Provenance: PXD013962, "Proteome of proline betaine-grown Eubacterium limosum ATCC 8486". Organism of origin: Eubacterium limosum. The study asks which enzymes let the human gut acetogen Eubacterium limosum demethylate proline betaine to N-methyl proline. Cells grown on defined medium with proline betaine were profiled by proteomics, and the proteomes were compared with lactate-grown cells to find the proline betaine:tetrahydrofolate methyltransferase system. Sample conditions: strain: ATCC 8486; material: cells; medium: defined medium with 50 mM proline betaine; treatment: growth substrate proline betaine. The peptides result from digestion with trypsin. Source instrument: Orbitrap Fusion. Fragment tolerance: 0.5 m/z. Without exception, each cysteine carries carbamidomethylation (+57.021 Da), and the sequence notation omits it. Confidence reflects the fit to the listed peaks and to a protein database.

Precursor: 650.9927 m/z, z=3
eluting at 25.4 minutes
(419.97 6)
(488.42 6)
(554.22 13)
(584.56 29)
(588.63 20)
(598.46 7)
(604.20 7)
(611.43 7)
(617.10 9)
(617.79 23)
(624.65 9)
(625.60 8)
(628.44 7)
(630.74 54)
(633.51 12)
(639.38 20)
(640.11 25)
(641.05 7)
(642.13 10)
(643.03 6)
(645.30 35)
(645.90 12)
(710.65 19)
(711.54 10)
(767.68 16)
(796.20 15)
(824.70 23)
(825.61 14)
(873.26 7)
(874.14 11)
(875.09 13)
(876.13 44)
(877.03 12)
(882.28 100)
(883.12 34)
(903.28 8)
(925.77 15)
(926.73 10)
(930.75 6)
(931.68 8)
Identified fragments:
y7++ 419.97
y8++ 488.42
y12++ 710.65
y13++ 767.68
y14++ 824.70
y15++ 882.28
y16++ 925.77
b16++ 903.28
y15+++ or y5+ 588.63
Possible peptides:
#1 TSDNNLTVMHHLEALQK, 0.99
Modifications: none
Bonds covered: 8 of 16
Measured neutral mass: 1949.956 Da
Stretches of unproven order: L6-M9, H11-Q16